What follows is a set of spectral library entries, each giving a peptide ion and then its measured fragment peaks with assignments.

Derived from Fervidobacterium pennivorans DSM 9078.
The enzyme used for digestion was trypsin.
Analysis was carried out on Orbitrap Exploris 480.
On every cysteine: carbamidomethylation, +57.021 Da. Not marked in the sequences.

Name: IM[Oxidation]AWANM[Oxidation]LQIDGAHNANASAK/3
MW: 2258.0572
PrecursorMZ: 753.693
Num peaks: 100
120.0810 149
129.1022 999 y(1)-18
130.0860 147 y(1)-17
133.0425 75
136.0754 108
147.1126 281 y(1)
159.0916 229 Imm-W
169.1331 152
180.1018 711 y(4)-17(2+)
186.0869 55
191.0838 80
197.1287 134 b(2)-64
215.1389 395
217.1364 135
218.1479 63 y(2)
219.0787 57
226.1183 257
226.5365 116
226.5686 137
240.1343 170
243.1329 188
244.0993 93
244.1654 110
245.1309 56
246.1806 132
258.1223 62
261.1268 374 b(2)
262.0846 88
268.1644 79 b(3)-64
301.1867 151
305.1821 99 y(3)
315.1653 60
332.1632 224 b(3)
333.1201 77 int(ANM[Oxidation])
353.2163 61
376.2149 59 y(4)
405.1591 67 int(M[Oxidation]AW)
406.7018 65 y(8)(2+)
410.2374 85
428.2493 189
440.2294 74
443.2582 51
470.7317 63 y(10)(2+)
490.2601 99 y(5)
511.3263 98
512.2974 59
513.2332 62
538.3326 100
556.3441 151
557.2864 68
561.2934 74 y(6)
571.8320 61
585.2829 75
586.3347 388
640.3073 65 y(13)-17(2+)
667.3795 54
674.6676 85
675.3397 127 y(7)
685.3826 68
705.3571 62 y(14)(2+)
722.3596 61
725.4757 82
733.8301 199
746.3633 194
780.4620 102
798.4733 260
812.4109 105
813.3920 56
831.3973 68
835.8950 81 y(16)(2+)
836.4082 113
839.4095 79
839.9125 95
871.4220 114 y(17)(2+)
871.9089 111
906.3938 238
910.4984 90
923.4362 60 y(10)-17
938.4544 85
940.4592 180 y(10)
947.4545 211
964.4521 69 y(18)(2+)
968.4621 72
993.4238 493
999.9727 76 y(19)(2+)
1011.5012 310
1023.5776 86
1055.4852 282 y(11)
1057.5229 78
1076.0111 80
1094.4739 504
1168.5704 259 y(12)
1170.6207 66
1223.5234 57
1241.5454 370
1279.5911 89 y(13)-17
1296.6254 104 y(13)
1369.5889 72
1409.7039 78 y(14)
1466.6544 491
Estimated probability: 0.99

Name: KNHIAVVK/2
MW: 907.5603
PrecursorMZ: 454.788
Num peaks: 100
120.0804 23
129.1023 999 y(1)-18
130.0864 456 y(1)-17
136.0757 167
147.1129 643 y(1)
158.0927 82
171.1127 24 int(AV)
171.1491 21
175.1190 200
185.1645 65
201.1230 42
208.1071 33
209.0913 47
219.1156 25
223.1550 41
226.1187 70 b(2)-17
226.1534 27
226.5313 22
226.5620 106
228.1702 42 y(2)-18
235.0802 28
240.1344 34
243.1456 78 b(2)
244.1668 103
246.1816 245 y(2)
250.1246 29
251.1536 64
252.1085 120 int(NH)
255.1439 35
282.6660 104 b(5)(2+)
284.1968 26 int(IAV)
303.2145 21
304.1768 24
309.6894 39
318.2028 58
322.1869 81 int(HIA)
323.1911 117
324.1933 122
325.1956 166
332.2005 94 b(6)(2+)
333.7207 52 y(6)(2+)
345.2504 23 y(3)
362.1902 22 b(3)-18
363.1787 42 b(3)-17
365.1936 98 int(NHI)
367.7370 32
373.7158 24
380.2054 58 b(3)
381.7351 21 b(7)(2+)
382.2268 40 y(7)-17(2+)
390.7386 53 y(7)(2+)
393.1862 40
393.2553 22
399.1924 25
416.2887 145 y(4)
417.2212 21
419.1973 86
421.2563 123 int(HIAV)
434.2285 27
436.2281 246 int(NHIA)
437.2097 85
437.7630 46
438.2014 34
446.2755 118 precursor-17(2+)
448.2662 27
464.2196 27
465.2932 26 a(4)
470.2610 28
476.2607 40 b(4)-17
493.2847 47 b(4)
515.2876 41
518.2737 24
520.3271 50
529.3723 92 y(5)
535.2991 104
536.3124 37
547.2949 47 b(5)-17
550.3084 20
564.3271 132 b(5)
618.3747 45
629.3098 31
630.3035 35
634.3640 37
635.3973 79 a(6)
645.3752 21
646.3695 98 b(6)-17
661.3645 24
663.3953 268 b(6)
666.4310 163 y(6)
679.3610 27
682.4046 55
695.2975 23
717.4448 22
734.4629 31
745.4347 38 b(7)-17
762.4639 88 b(7)
780.4811 167 y(7)
791.4394 36
794.3692 30
797.3829 59
Estimated probability: 0.99